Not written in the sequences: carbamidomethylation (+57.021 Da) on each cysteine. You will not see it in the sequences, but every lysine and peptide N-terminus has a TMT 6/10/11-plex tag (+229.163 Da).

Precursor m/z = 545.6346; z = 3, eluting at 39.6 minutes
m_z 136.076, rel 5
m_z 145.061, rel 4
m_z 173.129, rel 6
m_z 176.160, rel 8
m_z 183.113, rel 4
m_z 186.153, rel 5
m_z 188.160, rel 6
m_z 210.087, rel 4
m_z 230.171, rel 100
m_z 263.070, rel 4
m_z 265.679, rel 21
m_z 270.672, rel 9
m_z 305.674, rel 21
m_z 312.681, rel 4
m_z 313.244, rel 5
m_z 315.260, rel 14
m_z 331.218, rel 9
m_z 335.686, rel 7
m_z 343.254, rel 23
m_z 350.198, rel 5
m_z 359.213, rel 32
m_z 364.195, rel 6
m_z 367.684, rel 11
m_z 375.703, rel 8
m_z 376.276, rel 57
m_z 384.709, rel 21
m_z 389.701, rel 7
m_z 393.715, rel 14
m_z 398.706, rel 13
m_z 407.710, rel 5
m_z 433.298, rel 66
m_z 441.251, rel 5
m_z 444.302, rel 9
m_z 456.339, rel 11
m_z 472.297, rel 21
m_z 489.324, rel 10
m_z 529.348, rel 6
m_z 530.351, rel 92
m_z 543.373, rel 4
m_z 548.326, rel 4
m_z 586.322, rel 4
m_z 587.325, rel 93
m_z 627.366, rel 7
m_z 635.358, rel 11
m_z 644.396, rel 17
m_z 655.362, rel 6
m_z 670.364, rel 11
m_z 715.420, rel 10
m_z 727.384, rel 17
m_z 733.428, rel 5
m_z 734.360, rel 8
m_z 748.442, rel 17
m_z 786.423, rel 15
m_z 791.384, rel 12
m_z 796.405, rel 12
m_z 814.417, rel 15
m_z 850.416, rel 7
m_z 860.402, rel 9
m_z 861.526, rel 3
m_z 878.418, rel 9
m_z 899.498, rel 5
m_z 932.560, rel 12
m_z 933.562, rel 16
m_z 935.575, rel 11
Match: EIDM(ox)GSLNPGK
Assignment confidence: very high
Matched intensity: 62%; Cleavages seen: 10 of 10; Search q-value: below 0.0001; Species: Mus musculus; Neutral mass: 1633.882 Da; Order not shown by the fragments: none
Labelled peaks: {"internal-GS": 145.061, "cleaved tag": 230.171, "internal-DM(ox)": 263.070, "y3++": 265.679, "a1": 331.218, "b1": 359.213, "y1": 376.276, "y2": 433.298, "a2": 444.302, "b2": 472.297, "y3": 530.351, "b3": 587.325, "y4-NH3": 627.366, "y4": 644.396, "b4-CH4SO": 670.364, "b5-CH4SO": 727.384, "b4": 734.360, "b5": 791.384, "b6-CH4SO": 814.417, "a6": 850.416, "b6-H2O": 860.402, "b6": 878.418}

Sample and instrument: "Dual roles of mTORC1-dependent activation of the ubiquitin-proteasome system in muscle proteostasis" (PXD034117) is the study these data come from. The sample analysed here came from Mus musculus. The sample: material: skeletal muscle. The proteins were cleaved with trypsin. Acquisition was done on Q Exactive HF.